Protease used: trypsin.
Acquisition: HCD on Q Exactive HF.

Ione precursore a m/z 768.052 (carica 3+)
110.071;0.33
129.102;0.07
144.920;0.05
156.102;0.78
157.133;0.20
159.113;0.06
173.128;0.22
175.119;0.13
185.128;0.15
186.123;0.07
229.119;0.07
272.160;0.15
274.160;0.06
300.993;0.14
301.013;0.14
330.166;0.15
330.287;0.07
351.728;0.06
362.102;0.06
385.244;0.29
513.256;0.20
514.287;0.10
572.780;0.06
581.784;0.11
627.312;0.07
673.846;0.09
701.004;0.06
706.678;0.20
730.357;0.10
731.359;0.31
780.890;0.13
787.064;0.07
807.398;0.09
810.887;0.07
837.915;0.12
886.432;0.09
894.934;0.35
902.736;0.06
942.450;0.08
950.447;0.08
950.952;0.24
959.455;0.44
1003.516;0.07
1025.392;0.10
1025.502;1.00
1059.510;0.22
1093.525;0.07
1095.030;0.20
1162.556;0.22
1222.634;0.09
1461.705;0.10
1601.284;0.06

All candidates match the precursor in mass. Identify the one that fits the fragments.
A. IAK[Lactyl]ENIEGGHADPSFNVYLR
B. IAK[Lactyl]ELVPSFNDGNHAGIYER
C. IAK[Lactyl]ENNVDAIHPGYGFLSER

C, that is, IAK[Lactyl]ENNVDAIHPGYGFLSER. Matched ions (b and y): 9 for A, 8 for B and 17 for C.

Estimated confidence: 0.90
Annotation: 110.07 [H immonium] | 157.13 [a_2] | 175.12 [y_1] | 185.13 [b_2] | 272.16 [internal-AK[Lactyl]] | 330.17 [internal-K[Lactyl]E] | 385.24 [b_3] | 513.26 [y_9(2+)] | 514.29 [b_4] | 572.78 [y_10-H2O(2+)] | 581.78 [y_10(2+)] | 673.85 [y_12(2+)] | 706.68 [y_18(3+)] | 730.36 [y_19(3+)] | 731.36 [y_13(2+)] | 780.89 [y_14(2+)] | 837.92 [y_15(2+)] | 886.43 [y_16-NH3(2+)] | 894.93 [y_16(2+)] | 950.45 [y_17-H2O(2+)] | 950.95 [y_17-NH3(2+)] | 959.46 [y_17(2+)] | 1025.50 [y_9] | 1059.51 [y_18(2+)] | 1095.03 [y_19(2+)] | 1162.56 [y_10] | 1461.71 [y_13]